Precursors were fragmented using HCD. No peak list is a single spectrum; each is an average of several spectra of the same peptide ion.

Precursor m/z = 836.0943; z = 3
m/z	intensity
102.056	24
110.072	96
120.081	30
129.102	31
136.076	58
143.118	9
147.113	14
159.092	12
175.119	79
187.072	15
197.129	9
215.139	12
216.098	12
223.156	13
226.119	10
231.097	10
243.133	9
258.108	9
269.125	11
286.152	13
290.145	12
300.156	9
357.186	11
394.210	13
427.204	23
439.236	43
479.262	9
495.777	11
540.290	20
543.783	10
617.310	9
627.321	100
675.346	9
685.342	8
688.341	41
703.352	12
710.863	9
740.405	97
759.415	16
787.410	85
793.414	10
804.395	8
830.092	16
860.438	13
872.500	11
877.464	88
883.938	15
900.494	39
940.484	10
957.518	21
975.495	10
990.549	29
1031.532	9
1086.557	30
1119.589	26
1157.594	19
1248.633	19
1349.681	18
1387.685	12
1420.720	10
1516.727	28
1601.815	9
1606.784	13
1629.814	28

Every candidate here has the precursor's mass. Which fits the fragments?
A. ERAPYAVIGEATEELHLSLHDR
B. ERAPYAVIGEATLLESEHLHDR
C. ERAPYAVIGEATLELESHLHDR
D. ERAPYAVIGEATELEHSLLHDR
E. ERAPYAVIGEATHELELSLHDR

Option A. Matched b and y ions stand at 35 for A, 23 for B, 23 for C, 30 for D and 27 for E.

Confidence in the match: 0.95
Assignments: a(1) (102.056), imm H (110.072), imm Y (136.076), y(1) (175.119), internal GE (187.072), internal EL-CO (215.139), internal TE (231.097), internal EL (243.133), internal GEA (258.108), b(2)-NH3 (269.125), b(2) (286.152), y(2) (290.145), internal IGE (300.156), b(3) (357.186), b(7)^2 (394.210), y(3) (427.204), y(7)^2 (439.236), b(9)^2 (479.262), y(8)^2 (495.777), y(4) (540.290), b(10)^2 (543.783), b(5) (617.310), y(5) (627.321), y(11)^2 (675.346), b(13)-H2O^2 (685.342), b(6) (688.341), y(12)^2 (710.863), y(6) (740.405), a(7) (759.415), b(7) (787.410), prec-H2O^3 (830.092), y(15)^2 (860.438), a(8) (872.500), y(7) (877.464), b(16)^2 (883.938), b(8) (900.494), b(17)^2 (940.484), b(9) (957.518), y(8) (990.549), b(19)-H2O^2 (1031.532), b(10) (1086.557), y(9) (1119.589), b(11) (1157.594), y(10) (1248.633), y(11) (1349.681), b(13) (1387.685), y(12) (1420.720), b(14) (1516.727), a(15) (1601.815), y(14) (1606.784), b(15) (1629.814)